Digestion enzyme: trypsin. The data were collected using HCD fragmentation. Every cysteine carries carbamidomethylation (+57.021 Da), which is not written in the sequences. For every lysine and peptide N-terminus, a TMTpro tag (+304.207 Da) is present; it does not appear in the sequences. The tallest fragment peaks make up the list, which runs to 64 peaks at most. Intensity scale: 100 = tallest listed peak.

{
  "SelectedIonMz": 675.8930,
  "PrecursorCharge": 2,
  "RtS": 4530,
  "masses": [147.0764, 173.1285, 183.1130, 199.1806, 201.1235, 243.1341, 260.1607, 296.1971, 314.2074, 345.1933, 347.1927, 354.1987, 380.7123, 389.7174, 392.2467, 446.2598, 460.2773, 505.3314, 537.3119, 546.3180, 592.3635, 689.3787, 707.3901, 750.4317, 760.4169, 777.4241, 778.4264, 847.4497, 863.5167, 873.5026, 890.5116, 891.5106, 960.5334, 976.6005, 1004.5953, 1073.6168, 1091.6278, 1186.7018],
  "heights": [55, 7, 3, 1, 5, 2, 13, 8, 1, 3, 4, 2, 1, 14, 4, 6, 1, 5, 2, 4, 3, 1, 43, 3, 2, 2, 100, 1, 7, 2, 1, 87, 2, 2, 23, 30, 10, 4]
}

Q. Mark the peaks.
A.
y1 +Q	147.0764
y2 +L	260.1607
y3 +S	347.1927
y4 +I	460.2773
b1 +S	392.2467
b2 +L	505.3314
b3 +S	592.3635
b4 +D	707.3901
b5 +A	778.4264
b6 +L	891.5106
b7 +I	1004.5953
b8 +S	1091.6278
y2-NH3	243.1341
b4-H2O	689.3787
b5-H2O	760.4169
b6-H2O	873.5026
b8-H2O	1073.6168
b9-H2O	1186.7018
a5	750.4317
a6	863.5167
a7	976.6005
int(LS-CO)	173.1285
int(LS-H2O)	183.1130
int(LS)	201.1235
int(LIS-H2O)	296.1971
int(LIS)	314.2074

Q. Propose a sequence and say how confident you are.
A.
1) SLSDALISLQ (0.99)

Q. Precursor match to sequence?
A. The error is -0.9 ppm, given a calculated m/z of 675.8936.